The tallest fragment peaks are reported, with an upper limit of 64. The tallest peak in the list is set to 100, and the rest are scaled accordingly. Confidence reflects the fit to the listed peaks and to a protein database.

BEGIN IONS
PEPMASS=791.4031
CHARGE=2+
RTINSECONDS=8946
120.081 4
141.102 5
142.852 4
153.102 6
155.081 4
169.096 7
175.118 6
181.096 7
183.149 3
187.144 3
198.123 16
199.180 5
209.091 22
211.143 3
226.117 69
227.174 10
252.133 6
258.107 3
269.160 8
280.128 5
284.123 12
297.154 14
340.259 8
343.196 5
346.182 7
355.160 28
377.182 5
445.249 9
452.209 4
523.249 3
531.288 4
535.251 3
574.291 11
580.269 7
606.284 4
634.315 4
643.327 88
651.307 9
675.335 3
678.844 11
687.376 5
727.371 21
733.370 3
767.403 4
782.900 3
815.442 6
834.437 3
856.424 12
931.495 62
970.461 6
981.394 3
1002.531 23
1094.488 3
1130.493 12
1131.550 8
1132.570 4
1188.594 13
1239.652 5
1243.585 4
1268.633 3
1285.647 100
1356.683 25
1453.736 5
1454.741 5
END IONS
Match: [Carbamidomethyl]-APAPGEAPFIEVGNR [likely]
Neutral mass: 1580.792 Da
Fragment annotation: y1 = 175.118, y3 = 346.182, y4 = 445.249, y5 = 574.291, y6 = 687.376, y7 = 834.437, y8 = 931.495, y9 = 1002.531, y11 = 1188.594, y12 = 1285.647, y12++ = 643.327, y13 = 1356.683, y13++ = 678.844, y14 = 1453.736, y14++ = 727.371, b2 = 226.117, b3 = 297.154, b6 = 580.269, b7 = 651.307, a2 = 198.123, a3 = 269.160, internal PA-CO = 141.102, internal PG = 155.081, internal PA = 169.096, internal GEA = 258.107, internal PGE = 284.123, internal APGE = 355.160, internal PAPGE = 452.209, internal PAPGEA = 523.249, F immonium = 120.081, y14 iso1 = 1454.741

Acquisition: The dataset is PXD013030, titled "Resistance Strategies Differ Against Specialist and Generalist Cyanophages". The protein sample was treated with trypsin for digestion. Spectra from Q Exactive, fragmentation method HCD.